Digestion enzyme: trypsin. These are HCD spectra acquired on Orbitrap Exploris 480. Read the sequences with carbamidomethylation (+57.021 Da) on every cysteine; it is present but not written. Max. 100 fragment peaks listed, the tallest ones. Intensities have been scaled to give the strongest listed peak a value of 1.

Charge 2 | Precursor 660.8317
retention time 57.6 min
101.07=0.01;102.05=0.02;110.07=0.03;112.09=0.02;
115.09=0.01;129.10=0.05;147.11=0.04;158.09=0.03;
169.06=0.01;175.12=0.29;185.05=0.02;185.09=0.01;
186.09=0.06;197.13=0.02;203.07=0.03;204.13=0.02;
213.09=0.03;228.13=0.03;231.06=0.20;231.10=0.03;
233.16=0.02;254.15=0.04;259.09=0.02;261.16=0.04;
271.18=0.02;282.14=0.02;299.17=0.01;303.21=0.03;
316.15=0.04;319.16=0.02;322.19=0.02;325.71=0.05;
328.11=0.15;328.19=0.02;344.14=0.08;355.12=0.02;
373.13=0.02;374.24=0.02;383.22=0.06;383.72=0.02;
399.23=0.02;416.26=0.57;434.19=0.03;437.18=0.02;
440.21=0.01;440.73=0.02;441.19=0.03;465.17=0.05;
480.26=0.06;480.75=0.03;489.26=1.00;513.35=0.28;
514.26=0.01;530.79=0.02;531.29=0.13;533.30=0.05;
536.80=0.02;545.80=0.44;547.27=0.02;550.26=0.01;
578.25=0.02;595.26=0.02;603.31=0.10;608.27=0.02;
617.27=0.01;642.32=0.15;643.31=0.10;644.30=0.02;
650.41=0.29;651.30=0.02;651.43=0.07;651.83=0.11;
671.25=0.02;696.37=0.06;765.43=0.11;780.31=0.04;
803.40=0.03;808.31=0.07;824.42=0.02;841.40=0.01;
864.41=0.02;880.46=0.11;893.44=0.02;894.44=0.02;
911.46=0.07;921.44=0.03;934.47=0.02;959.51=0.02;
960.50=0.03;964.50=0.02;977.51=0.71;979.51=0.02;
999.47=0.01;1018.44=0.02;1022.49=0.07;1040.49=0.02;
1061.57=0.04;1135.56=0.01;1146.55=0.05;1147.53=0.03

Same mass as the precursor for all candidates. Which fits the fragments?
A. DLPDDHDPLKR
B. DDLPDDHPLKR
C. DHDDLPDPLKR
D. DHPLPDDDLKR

B. b and y ions matched in the spectrum: 12 for A, 20 for B, 7 for C and 5 for D.

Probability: 0.99
Marked peaks: {"imm(H)": 110.07, "imm(R-NH3)": 112.09, "y1-NH3": 158.09, "y1": 175.12, "int PD-CO": 185.09, "a2": 203.07, "int PD": 213.09, "b2": 231.06, "y2": 303.21, "a3": 316.15, "y5++": 325.71, "int PDD": 328.11, "b3": 344.14, "y6++": 383.22, "y7++": 440.73, "b4": 441.19, "int PDDH": 465.17, "y8-H2O++": 480.26, "y8-NH3++": 480.75, "y8++": 489.26, "y4": 513.35, "y9-H2O++": 536.80, "y9++": 545.80, "y10++": 603.31, "y5": 650.41, "prec-H2O++": 651.83, "b6": 671.25, "y6": 765.43, "a7": 780.31, "b7": 808.31, "y7": 880.46, "y8-H2O": 959.51, "y8-NH3": 960.50, "y8": 977.51, "b9": 1018.44, "b10": 1146.55}